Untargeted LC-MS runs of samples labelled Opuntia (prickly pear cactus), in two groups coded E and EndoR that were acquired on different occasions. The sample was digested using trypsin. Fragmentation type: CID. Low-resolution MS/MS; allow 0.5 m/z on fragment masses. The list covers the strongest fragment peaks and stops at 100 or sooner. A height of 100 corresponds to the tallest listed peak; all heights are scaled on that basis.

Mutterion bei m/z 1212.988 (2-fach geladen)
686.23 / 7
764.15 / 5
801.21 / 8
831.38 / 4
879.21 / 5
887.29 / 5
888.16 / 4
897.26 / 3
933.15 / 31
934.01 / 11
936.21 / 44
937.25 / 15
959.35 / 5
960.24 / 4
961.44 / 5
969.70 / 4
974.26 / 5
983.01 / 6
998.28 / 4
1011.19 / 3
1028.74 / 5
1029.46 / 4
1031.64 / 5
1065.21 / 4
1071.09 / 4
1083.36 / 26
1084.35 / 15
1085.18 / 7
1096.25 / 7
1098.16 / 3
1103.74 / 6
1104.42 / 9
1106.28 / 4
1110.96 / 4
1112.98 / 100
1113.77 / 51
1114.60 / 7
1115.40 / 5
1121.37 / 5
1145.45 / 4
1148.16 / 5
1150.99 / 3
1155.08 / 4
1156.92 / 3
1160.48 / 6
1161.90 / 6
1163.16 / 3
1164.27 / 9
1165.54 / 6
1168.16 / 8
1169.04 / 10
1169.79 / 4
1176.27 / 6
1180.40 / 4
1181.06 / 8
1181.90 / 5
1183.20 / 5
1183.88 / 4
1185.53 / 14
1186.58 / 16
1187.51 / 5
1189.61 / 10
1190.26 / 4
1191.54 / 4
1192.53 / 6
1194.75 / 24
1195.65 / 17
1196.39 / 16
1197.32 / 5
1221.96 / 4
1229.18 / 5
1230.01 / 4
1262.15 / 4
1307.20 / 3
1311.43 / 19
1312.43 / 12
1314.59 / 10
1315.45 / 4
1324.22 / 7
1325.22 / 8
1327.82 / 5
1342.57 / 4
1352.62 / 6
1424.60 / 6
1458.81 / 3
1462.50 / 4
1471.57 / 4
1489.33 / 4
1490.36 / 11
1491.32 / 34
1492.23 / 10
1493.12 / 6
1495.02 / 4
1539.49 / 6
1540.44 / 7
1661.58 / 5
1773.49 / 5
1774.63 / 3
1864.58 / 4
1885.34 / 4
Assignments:
- 764.15: y6
- 879.21: y7 +D
- 936.21: y8 +G
- 1083.36: y9 +F
- 1196.39: y10 +L
- 1311.43: y11 +D
- 1424.60: y12 +L
- 1539.49: y13 +D
- 1112.98: y20(2+)
- 1342.57: b13
- 1661.58: b16 +FGD
- 1096.25: b11-H2O
- 1471.57: b14-H2O
- 937.25: y8 isotope
- 1084.35: y9 isotope
- 1197.32: y10 isotope
- 1312.43: y11 isotope
Candidate: EAPAGDDDDDLDLFGDETEEEK
Match probability: 0.99
Modified residues: none; Chemical formula: C99H145N23O48; Calculated mass: 2423.9612 Da; Explained intensity: 33%; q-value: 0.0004